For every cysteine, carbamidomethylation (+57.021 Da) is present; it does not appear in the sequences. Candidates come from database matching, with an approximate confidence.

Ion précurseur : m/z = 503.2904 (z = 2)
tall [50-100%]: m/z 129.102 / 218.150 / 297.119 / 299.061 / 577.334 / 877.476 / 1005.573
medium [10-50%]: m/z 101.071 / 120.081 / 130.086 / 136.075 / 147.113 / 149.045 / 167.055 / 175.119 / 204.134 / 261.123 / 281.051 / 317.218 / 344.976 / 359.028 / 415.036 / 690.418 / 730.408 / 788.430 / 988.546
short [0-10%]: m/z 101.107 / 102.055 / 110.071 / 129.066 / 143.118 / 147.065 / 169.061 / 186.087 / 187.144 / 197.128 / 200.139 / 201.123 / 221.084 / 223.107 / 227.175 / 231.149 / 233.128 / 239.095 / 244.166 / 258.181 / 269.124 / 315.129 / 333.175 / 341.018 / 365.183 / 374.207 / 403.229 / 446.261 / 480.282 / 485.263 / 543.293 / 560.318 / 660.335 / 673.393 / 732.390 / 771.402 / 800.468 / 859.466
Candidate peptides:
#1 KFGNLLDAK (prob. 99%)
Modifications: none; Elemental formula: C46H76N12O13; Precursor error: +0.8 ppm; Cleavages seen: 6 of 8; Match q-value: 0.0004
Assigned peaks: {"a1": 101.107, "imm. F": 120.081, "y1-H2O": 129.102, "y1-NH3": 130.086, "y1": 147.113, "y2-H2O": 200.139, "y2-NH3": 201.123, "y2": 218.150, "y3": 333.175, "y4": 446.261, "b5-NH3": 543.293, "b5": 560.318, "y7": 730.408, "b7-NH3": 771.402, "b7": 788.430, "b8": 859.466, "y8": 877.476, "precursor": 1005.573}

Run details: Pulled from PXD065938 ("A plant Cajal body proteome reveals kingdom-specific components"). Source species: Nicotiana benthamiana. Sample conditions: material: leaf nuclear fractions and isolated Cajal bodies; extract: fluorescence-activated sorted nuclei and particles, crosslink reversed; method: label-free, Orbitrap Exploris 480, top20 HCD; pooled peak list. Proteins were digested with trypsin. The software merged each recognised isotope cluster into one peak at charge 1.